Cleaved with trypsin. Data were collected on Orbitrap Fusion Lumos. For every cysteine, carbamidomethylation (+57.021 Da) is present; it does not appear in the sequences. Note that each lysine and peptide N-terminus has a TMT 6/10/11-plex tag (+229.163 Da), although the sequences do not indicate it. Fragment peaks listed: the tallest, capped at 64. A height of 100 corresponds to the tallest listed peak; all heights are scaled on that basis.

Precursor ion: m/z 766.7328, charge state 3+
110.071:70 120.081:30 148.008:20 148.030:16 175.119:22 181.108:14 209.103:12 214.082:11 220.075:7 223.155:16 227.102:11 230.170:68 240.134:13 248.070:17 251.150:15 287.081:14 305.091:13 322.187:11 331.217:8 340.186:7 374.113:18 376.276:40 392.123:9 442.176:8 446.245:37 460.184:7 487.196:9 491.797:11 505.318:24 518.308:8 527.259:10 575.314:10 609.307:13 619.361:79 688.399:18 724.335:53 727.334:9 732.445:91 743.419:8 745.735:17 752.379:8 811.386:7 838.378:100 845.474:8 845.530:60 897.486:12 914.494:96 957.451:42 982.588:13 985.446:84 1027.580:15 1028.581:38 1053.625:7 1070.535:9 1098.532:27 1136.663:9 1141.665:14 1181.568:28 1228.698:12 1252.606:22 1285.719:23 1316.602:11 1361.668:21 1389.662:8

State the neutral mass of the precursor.
2297.177 Da, calculated as (m/z − 1.00728) × 3.

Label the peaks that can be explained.
- 376.276: y1
- 505.318: y2
- 619.361: y3
- 732.445: y4
- 845.530: y5
- 982.588: y6
- 491.797: y6++
- 1053.625: y7
- 331.217: b1
- 446.245: b2
- 609.307: b3
- 724.335: b4
- 838.378: b5
- 985.446: b6
- 1098.532: b7
- 1316.602: b9
- 727.334: b10++
- 518.308: y7-H2O++
- 1136.663: y8-CH4SO
- 1181.568: b8-CH4SO
- 1252.606: b9-CH4SO
- 1389.662: b10-CH4SO
- 957.451: a6
- 1070.535: a7
- 181.108: internal-AH-CO
- 209.103: internal-AH
- 223.155: internal-HL-CO
- 251.150: internal-HL
- 322.187: internal-AHL
- 110.071: imm H
- 120.081: imm F
- 230.170: whole tag

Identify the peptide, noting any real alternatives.
TDYDNFLM(+15.99)AHLINEK
Assignment confidence: very strong, 99%

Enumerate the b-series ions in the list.
b1, b2, b3, b4, b5, b6, b7, b9 and b10.

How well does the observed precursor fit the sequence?
The calculated m/z comes out at 766.7329, for an error of -0.1 ppm.

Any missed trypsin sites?
Zero.

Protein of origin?
Major urinary protein 11 (Mup11, P04938), residues 114 to 128; the same sequence is also encoded elsewhere (other genes: 17).